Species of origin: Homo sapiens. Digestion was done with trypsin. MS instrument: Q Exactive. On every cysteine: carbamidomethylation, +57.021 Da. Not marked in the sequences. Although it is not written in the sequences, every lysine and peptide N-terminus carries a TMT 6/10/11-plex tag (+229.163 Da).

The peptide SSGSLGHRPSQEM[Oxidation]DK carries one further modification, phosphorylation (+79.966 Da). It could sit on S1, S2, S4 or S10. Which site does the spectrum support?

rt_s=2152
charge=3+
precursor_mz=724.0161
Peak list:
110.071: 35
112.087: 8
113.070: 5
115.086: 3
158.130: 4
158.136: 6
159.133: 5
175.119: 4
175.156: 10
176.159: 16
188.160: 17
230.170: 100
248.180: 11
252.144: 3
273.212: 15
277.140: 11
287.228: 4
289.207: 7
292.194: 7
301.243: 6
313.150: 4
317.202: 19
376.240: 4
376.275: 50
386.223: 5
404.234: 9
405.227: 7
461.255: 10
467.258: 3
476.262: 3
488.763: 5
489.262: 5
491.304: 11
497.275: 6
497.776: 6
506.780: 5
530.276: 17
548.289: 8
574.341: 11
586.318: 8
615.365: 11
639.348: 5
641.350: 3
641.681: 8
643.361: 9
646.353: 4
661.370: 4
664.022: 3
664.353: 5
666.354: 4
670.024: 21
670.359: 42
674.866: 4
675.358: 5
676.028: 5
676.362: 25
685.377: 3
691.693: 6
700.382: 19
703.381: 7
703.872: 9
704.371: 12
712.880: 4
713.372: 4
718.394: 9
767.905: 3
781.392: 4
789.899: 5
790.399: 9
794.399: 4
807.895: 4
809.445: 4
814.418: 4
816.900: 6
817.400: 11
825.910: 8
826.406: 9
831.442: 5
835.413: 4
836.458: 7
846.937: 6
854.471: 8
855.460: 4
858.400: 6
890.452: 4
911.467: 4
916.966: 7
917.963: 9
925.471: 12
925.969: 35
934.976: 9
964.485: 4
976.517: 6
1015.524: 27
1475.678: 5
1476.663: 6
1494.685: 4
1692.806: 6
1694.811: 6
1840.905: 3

Take b4 at 548.289, b6 at 718.394 and b7 at 855.460: this evidence fits S10 and not S4. On the basis of b2 at 404.234, b3 at 461.255 and b6 at 718.394, the site that fits is S10, not S2. The ions b1 at 317.202, b3 at 461.255 and b6 at 718.394 fit S10 and not S1. The modification is on S10: SSGSLGHRPS[Phospho]QEM[Oxidation]DK.

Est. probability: 95%
Assignments:
* 230.17 = tag ion
* 376.28 = y1
* 110.07 = imm. H
* 700.38 = b6-18
* 317.20 = b1
* 530.28 = b4-18
* 574.34 = y3-64
* 491.30 = y2
* 461.26 = b3
* 643.36 = b5-18
* 718.39 = b6
* 404.23 = b2
* 112.09 = imm. R-17
* 548.29 = b4
* 703.38 = y4-64
* 289.21 = a1
* 497.78 = b8-18^2+i
* 497.28 = b8-18^2
* 386.22 = b2-18
* 831.44 = y5-64
* 376.24 = a2
* 855.46 = b7
* 661.37 = b5